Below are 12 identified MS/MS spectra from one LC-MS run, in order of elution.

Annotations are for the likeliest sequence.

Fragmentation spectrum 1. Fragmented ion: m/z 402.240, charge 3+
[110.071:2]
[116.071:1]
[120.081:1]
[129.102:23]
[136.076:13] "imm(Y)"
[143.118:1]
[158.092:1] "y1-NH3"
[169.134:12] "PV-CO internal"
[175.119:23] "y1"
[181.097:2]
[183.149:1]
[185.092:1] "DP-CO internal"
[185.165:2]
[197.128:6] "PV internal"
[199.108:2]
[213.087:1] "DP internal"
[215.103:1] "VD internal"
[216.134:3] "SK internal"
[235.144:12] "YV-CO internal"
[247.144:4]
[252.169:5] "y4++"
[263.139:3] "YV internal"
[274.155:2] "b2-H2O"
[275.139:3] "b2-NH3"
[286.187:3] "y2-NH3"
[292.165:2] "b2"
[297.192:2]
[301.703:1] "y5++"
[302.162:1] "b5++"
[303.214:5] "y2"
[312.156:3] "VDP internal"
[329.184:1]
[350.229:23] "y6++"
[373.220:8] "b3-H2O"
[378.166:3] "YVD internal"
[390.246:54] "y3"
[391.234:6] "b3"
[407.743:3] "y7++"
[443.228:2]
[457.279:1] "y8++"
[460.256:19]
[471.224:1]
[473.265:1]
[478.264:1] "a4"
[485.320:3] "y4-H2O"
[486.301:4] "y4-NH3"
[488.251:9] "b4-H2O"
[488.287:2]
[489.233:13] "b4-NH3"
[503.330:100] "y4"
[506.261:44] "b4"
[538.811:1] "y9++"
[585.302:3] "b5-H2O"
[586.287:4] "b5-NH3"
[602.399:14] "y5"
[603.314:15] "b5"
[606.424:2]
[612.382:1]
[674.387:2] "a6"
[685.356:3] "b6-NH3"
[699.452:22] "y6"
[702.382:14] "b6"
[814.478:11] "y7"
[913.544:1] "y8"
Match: KYVDPVISKR
Confidence in the match: 0.99
Alternatives: none
Monoisotopic mass: 1203.6976 Da
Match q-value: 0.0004
Organism: Homo sapiens
Measured neutral mass: 1203.698 Da

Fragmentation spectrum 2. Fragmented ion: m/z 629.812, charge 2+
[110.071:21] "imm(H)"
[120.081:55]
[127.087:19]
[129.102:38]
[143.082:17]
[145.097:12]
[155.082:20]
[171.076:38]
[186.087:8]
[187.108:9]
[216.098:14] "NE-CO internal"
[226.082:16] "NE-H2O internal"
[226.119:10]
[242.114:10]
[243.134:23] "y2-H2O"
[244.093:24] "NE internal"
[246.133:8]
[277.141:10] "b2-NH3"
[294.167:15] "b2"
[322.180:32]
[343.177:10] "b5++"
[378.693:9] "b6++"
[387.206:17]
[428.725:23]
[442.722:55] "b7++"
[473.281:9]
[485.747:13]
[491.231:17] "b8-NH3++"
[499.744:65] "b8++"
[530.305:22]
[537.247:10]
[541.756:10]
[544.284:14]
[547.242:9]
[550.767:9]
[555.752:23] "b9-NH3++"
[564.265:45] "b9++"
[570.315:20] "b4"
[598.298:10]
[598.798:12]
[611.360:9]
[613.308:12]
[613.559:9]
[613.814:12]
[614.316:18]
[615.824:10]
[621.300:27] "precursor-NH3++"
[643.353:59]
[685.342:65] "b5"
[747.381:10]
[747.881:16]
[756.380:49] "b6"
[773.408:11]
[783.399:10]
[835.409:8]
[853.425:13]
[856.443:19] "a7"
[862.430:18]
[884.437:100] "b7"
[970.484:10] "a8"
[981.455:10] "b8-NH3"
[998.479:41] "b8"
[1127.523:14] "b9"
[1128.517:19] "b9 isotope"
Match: HRIYDAQNEL
Confidence in the match: 0.99
Alternatives: none
Monoisotopic mass: 1257.6102 Da
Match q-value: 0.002
Organism: Homo sapiens
Measured neutral mass: 1257.609 Da

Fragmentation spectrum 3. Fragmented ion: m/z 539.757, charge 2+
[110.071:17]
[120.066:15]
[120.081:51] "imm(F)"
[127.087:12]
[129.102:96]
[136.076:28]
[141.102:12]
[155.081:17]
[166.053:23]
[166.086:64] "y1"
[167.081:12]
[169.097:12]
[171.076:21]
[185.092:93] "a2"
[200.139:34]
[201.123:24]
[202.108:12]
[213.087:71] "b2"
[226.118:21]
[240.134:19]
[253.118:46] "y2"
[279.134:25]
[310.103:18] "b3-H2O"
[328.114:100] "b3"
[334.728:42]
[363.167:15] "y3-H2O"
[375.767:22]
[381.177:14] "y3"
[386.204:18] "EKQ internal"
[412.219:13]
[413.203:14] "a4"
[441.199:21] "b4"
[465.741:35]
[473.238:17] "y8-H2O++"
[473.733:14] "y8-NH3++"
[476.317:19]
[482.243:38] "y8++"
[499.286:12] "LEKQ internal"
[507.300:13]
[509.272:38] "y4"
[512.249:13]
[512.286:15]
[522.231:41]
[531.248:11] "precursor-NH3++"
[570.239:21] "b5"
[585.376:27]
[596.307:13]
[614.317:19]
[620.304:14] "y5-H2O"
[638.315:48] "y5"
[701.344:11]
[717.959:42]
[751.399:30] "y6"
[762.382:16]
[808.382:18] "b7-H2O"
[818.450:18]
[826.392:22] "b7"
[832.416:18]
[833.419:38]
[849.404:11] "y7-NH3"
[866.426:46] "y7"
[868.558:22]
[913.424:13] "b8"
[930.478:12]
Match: DPDLEKQSF
Confidence in the match: 0.99
Alternatives: none
Monoisotopic mass: 1077.4979 Da
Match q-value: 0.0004
Organism: Homo sapiens
Measured neutral mass: 1077.499 Da

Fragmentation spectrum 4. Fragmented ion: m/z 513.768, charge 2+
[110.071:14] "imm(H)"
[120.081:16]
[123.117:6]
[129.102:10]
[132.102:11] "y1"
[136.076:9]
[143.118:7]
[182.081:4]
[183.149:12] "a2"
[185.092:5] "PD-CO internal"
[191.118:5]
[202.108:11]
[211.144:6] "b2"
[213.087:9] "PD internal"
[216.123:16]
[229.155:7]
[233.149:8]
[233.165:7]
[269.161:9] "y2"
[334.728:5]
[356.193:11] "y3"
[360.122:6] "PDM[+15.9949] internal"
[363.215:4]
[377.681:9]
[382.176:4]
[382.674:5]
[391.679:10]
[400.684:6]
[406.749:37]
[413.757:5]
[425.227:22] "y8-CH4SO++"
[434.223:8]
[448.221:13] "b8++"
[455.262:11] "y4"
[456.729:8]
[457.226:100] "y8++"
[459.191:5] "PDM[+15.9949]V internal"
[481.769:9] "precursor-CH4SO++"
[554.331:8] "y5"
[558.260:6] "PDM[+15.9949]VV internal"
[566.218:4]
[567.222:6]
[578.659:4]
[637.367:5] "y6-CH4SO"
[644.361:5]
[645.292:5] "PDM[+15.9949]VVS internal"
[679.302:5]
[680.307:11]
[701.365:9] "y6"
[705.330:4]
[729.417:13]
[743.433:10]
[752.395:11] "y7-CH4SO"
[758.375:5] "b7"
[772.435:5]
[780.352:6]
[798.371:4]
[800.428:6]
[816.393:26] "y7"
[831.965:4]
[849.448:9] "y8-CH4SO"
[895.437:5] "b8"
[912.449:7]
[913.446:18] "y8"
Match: LPDM[+15.9949]VVSHL
Confidence in the match: 0.99
Alternatives: none
Monoisotopic mass: 1025.5216 Da
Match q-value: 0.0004
Organism: Homo sapiens
Measured neutral mass: 1025.521 Da

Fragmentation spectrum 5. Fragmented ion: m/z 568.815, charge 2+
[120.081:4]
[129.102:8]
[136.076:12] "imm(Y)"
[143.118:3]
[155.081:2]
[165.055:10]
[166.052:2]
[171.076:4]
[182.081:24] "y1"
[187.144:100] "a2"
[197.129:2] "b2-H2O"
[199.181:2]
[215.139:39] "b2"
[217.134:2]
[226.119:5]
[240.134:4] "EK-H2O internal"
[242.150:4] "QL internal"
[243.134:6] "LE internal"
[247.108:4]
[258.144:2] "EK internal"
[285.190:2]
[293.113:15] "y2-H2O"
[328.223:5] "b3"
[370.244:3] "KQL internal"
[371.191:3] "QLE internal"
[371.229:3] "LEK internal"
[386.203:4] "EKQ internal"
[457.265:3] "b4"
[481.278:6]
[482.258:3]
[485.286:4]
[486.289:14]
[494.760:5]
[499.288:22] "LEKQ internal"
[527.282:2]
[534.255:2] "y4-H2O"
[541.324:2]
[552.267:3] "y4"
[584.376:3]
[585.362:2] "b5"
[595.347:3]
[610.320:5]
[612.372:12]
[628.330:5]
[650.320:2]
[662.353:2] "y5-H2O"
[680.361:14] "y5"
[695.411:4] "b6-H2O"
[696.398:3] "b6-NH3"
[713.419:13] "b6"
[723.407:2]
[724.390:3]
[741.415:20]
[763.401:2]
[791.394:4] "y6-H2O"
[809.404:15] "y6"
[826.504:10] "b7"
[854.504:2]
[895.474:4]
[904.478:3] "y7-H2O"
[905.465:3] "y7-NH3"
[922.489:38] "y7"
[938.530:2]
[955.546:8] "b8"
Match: TLLEKQLEY
Confidence in the match: 0.99
Alternatives: none
Monoisotopic mass: 1135.6125 Da
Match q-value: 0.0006
Organism: Homo sapiens
Measured neutral mass: 1135.615 Da

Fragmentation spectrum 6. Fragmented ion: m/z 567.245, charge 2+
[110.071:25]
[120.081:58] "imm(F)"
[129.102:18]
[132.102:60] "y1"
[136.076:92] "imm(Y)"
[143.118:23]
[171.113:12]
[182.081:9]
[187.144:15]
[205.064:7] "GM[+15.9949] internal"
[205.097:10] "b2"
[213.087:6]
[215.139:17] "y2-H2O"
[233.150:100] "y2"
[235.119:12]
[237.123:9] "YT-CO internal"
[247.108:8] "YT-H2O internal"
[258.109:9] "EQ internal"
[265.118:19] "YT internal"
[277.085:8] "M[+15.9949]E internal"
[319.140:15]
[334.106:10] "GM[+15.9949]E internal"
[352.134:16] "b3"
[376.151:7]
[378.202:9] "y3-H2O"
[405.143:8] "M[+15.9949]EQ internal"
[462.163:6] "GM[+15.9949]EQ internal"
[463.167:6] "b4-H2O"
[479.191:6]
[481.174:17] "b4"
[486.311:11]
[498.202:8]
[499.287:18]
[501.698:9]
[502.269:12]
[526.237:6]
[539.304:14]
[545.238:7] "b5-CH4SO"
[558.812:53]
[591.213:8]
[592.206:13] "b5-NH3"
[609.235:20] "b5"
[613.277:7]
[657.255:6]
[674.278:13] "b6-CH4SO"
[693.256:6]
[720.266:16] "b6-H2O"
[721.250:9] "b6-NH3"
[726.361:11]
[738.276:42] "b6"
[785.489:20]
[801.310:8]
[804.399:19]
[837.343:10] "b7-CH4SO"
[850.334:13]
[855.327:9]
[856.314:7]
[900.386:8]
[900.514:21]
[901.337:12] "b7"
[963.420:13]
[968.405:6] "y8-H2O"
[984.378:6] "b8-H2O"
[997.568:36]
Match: FGM[+15.9949]EQEYTL
Confidence in the match: 0.99
Alternatives: none
Monoisotopic mass: 1132.4747 Da
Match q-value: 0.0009
Organism: Homo sapiens
Measured neutral mass: 1132.475 Da

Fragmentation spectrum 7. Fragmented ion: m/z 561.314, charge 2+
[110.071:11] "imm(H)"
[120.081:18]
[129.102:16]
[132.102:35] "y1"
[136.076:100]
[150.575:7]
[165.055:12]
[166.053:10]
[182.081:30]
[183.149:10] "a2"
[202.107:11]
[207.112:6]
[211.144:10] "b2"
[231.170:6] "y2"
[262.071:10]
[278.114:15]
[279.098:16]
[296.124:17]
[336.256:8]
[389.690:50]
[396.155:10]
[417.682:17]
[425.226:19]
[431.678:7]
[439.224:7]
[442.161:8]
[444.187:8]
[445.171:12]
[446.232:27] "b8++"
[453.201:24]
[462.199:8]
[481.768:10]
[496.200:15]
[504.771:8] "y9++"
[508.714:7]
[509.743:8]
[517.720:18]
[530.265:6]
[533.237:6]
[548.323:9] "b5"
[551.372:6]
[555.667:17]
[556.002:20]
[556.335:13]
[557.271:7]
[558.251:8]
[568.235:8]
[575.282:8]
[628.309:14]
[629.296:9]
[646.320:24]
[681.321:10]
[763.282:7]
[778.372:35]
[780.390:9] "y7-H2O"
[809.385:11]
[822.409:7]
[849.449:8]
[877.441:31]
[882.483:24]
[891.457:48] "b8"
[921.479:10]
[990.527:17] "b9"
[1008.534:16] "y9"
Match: IPISHIDDVL
Confidence in the match: 0.99
Alternatives: none
Monoisotopic mass: 1120.6128 Da
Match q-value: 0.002
Organism: Homo sapiens
Measured neutral mass: 1120.613 Da

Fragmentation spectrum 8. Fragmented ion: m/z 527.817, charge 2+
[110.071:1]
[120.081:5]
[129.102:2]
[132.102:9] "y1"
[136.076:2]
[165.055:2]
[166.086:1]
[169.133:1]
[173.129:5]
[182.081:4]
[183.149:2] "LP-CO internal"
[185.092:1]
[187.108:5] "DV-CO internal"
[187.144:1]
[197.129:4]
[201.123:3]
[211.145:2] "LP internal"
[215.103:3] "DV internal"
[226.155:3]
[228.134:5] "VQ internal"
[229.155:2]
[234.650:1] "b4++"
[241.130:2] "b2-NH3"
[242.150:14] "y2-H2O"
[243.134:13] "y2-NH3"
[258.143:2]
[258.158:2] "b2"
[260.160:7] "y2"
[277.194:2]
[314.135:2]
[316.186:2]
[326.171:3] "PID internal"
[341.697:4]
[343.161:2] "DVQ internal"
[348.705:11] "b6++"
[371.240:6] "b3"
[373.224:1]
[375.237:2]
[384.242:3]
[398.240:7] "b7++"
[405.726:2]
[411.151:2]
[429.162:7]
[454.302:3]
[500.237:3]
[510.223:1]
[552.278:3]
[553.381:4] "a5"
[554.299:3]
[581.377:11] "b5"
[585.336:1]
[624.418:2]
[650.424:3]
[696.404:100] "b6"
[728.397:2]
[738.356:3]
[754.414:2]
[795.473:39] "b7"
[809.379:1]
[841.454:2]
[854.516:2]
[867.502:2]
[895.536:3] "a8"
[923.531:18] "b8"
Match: TRLPIDVQL
Confidence in the match: 0.99
Alternatives: none
Monoisotopic mass: 1053.6182 Da
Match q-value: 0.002
Organism: Homo sapiens
Measured neutral mass: 1053.619 Da

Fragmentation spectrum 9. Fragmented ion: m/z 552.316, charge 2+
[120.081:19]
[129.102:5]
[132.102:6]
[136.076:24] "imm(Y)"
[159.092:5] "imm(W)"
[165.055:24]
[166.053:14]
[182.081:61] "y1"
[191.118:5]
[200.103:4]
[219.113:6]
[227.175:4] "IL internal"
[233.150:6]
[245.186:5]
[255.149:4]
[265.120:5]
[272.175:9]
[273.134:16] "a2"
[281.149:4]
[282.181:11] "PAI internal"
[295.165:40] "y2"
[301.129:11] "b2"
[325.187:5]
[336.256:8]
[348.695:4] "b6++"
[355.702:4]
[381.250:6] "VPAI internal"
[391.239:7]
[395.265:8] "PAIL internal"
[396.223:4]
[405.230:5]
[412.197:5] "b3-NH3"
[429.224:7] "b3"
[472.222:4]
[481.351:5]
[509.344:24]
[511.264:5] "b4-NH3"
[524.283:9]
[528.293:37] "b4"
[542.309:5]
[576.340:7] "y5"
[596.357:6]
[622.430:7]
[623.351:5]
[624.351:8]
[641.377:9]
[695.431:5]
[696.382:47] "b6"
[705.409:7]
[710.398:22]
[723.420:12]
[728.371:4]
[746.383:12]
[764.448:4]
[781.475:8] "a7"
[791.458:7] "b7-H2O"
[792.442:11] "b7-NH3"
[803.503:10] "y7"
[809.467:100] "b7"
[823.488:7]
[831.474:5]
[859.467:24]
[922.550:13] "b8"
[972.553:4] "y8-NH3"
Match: NWKVPAILY
Confidence in the match: 0.99
Alternatives: none
Monoisotopic mass: 1102.6175 Da
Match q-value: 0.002
Organism: Homo sapiens
Measured neutral mass: 1102.617 Da

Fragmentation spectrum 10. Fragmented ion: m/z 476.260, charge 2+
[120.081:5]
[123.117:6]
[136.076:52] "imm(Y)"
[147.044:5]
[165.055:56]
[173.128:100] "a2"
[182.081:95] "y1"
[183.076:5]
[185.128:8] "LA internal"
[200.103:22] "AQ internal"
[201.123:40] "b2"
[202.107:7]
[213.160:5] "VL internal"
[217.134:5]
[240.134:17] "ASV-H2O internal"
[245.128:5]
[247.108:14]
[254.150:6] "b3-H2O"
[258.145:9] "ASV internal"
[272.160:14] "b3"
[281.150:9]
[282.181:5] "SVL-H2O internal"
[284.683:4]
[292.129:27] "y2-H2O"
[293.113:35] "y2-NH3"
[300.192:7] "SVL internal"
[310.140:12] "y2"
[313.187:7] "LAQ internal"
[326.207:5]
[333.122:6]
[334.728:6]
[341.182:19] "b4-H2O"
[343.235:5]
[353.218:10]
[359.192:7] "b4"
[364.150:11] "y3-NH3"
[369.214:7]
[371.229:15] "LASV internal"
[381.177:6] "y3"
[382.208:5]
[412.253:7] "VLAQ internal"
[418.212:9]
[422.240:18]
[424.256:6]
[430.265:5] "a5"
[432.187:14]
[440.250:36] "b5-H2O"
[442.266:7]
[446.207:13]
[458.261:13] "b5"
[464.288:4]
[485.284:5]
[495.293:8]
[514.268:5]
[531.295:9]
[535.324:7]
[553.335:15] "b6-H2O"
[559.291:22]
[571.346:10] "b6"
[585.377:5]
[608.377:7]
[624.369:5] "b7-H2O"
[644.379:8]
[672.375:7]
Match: SLASVLAQY
Confidence in the match: 0.99
Alternatives: none
Monoisotopic mass: 950.5073 Da
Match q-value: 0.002
Organism: Homo sapiens
Measured neutral mass: 950.505 Da

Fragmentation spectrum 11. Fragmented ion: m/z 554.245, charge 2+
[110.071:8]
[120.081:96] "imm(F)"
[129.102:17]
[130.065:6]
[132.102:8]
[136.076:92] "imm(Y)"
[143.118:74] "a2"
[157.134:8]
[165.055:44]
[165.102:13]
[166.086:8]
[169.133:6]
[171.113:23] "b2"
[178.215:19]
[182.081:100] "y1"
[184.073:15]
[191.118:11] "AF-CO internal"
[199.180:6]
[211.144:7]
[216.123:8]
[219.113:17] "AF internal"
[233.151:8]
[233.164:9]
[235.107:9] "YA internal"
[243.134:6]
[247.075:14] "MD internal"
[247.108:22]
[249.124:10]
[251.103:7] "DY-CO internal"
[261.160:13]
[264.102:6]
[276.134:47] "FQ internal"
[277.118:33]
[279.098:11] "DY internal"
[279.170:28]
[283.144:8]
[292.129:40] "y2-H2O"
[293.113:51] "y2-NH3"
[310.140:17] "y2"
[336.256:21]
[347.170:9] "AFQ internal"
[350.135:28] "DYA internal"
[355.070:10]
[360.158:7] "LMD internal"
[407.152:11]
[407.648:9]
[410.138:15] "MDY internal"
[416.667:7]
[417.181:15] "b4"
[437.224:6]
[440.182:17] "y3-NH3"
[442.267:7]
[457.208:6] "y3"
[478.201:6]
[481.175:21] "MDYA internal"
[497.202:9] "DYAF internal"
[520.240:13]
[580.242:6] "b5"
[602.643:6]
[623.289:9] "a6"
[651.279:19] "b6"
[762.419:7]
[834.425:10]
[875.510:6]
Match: GLMDYAFQY
Confidence in the match: 0.99
Alternatives: none
Monoisotopic mass: 1106.4743 Da
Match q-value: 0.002
Organism: Homo sapiens
Measured neutral mass: 1106.475 Da

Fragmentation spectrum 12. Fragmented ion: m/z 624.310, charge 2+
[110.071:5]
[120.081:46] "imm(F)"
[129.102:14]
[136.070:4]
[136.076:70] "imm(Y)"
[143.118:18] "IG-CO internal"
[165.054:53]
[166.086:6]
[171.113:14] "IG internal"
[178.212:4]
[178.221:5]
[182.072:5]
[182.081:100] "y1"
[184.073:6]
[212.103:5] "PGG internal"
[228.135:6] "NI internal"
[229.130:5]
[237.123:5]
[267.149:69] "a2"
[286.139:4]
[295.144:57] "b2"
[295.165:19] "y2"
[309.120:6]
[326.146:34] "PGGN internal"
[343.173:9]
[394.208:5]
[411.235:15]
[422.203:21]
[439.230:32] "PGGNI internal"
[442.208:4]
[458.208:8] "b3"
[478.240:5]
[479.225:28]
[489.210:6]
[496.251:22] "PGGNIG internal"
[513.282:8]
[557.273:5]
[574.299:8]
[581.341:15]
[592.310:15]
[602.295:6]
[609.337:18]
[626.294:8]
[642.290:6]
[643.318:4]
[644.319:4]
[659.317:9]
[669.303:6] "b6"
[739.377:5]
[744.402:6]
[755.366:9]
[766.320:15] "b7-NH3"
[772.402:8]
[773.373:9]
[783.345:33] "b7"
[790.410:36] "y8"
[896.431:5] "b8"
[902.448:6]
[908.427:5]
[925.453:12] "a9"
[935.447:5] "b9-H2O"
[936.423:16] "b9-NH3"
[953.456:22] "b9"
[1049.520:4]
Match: FFYPGGNIGLY
Confidence in the match: 0.99
Alternatives: none
Monoisotopic mass: 1246.6023 Da
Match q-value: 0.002
Organism: Homo sapiens
Measured neutral mass: 1246.605 Da

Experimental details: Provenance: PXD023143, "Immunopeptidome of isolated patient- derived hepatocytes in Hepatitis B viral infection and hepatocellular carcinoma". Sampled organism(s): Homo sapiens. The sample: extract: HLA-I bound peptides (immunoprecipitation). No protease digestion was performed before the peptides were measured. Acquisition: HCD on Orbitrap Fusion Lumos.